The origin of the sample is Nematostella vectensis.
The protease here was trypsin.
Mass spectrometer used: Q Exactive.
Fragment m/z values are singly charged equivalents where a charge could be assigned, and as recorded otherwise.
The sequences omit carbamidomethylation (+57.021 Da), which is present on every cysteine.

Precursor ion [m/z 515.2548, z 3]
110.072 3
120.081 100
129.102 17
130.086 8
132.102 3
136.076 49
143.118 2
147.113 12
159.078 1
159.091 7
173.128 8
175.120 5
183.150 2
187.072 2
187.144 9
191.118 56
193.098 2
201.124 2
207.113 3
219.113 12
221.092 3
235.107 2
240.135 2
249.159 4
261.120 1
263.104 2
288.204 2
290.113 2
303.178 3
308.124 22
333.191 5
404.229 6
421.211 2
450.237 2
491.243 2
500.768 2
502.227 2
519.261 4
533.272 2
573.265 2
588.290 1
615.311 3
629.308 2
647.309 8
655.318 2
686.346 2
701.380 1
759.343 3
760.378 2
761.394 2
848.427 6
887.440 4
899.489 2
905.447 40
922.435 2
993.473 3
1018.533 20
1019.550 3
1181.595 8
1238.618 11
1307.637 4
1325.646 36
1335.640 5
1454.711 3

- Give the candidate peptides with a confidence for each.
  AFSGYLGSNKDAWK [very high, 99%]

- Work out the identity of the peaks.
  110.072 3 none
120.081 100 F immonium
129.102 17 y(1)-H2O
130.086 8 y(1)-NH3
132.102 3 none
136.076 49 Y immonium
143.118 2 none
147.113 12 y(1)
159.078 1 internal DA-CO
159.091 7 W immonium
173.128 8 none
175.120 5 none
183.150 2 none
187.072 2 internal DA
187.144 9 none
191.118 56 a(2)
193.098 2 internal GY-CO
201.124 2 none
207.113 3 internal FS-CO
219.113 12 b(2)
221.092 3 internal GY
235.107 2 internal FS
240.135 2 none
249.159 4 none
261.120 1 none
263.104 2 none
288.204 2 none
290.113 2 internal SGY-H2O
303.178 3 none
308.124 22 internal SGY
333.191 5 y(2)
404.229 6 y(3)
421.211 2 internal SGYL
450.237 2 none
491.243 2 none
500.768 2 y(9)-H2O(2+)
502.227 2 y(4)-NH3
519.261 4 y(4)
533.272 2 none
573.265 2 none
588.290 1 none
615.311 3 none
629.308 2 none
647.309 8 none
655.318 2 none
686.346 2 none
701.380 1 none
759.343 3 none
760.378 2 none
761.394 2 y(6)
848.427 6 y(7)
887.440 4 y(8)-H2O
899.489 2 none
905.447 40 y(8)
922.435 2 none
993.473 3 none
1018.533 20 y(9)
1019.550 3 none
1181.595 8 y(10)
1238.618 11 y(11)
1307.637 4 y(12)-H2O
1325.646 36 y(12)
1335.640 5 none
1454.711 3 y(13)-H2O

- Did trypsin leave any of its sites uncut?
  Cleavage was missed after K10, for a total of 1.

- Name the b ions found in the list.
  b2.